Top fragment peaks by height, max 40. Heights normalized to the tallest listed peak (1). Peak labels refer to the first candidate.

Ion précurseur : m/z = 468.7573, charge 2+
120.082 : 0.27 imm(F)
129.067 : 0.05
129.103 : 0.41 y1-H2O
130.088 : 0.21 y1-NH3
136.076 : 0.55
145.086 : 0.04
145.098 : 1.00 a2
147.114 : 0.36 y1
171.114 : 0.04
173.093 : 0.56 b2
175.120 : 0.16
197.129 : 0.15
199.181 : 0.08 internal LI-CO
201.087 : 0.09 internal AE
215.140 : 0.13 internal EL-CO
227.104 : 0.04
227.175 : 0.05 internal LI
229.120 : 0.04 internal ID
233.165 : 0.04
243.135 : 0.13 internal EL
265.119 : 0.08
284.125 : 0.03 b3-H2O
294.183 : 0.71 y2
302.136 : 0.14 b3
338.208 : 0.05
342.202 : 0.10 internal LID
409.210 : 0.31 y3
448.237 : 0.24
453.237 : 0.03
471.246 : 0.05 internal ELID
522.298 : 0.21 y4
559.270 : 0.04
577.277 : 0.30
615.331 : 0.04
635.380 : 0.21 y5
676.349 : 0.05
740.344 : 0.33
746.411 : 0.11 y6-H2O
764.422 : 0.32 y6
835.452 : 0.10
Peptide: TAELIDFK
ID confidence: very high
Next best: none close
Mods: none
Elemental formula: C43H69N9O14
Calculated monoisotopic mass: 935.4964 Da
Precursor mass error: +3.9 ppm
Bond coverage: 6 of 7

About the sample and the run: The sample analysed here came from Arabidopsis thaliana. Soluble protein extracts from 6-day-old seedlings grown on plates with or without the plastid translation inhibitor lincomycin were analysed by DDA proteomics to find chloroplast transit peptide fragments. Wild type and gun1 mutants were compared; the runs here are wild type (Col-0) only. Sample details: strain: Col-0; genotype: wild type; material: seedlings (cotyledons); treatment: none (no lincomycin); time: 6 days after sowing; extract: soluble protein fraction. Peptides were produced with trypsin as the protease. Analysis was carried out on Q Exactive.